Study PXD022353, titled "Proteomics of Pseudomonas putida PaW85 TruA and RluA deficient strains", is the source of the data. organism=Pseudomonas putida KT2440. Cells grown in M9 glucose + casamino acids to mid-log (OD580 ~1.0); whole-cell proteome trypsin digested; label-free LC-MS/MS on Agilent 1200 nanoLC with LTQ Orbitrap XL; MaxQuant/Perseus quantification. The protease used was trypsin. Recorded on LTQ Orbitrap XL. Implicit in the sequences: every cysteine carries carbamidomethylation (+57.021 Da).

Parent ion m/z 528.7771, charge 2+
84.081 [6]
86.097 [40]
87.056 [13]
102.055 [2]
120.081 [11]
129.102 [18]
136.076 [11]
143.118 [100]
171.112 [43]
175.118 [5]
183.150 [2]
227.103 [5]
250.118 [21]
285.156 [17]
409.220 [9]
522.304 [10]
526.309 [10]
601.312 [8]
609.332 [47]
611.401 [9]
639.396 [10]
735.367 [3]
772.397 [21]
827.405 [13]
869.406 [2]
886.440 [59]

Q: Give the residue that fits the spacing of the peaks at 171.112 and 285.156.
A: They sit 114.044 apart, and that matches asparagine (N) (residue mass 114.043).

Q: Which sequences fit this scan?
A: AVNYSLSFR, 99%

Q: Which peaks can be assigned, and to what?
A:
ion	m/z
y(1)	175.118
y(3)	409.220
y(4)	522.304
y(5)	609.332
y(6)	772.397
y(7)	886.440
b(2)	171.112
b(3)	285.156
b(7)	735.367
y(7)-NH3	869.406
a(2)	143.118
Imm-L/I	86.097
Imm-N	87.056
Imm-F	120.081
Imm-Y	136.076

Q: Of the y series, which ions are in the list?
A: y1, y3, y4, y5, y6 and y7.

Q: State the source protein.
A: Zinc finger/thioredoxin putative domain-containing protein (PP_4819, Q88DK6), residues 440 to 448.

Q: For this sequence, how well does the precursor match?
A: The expected m/z is 528.7773, making the error -0.3 ppm.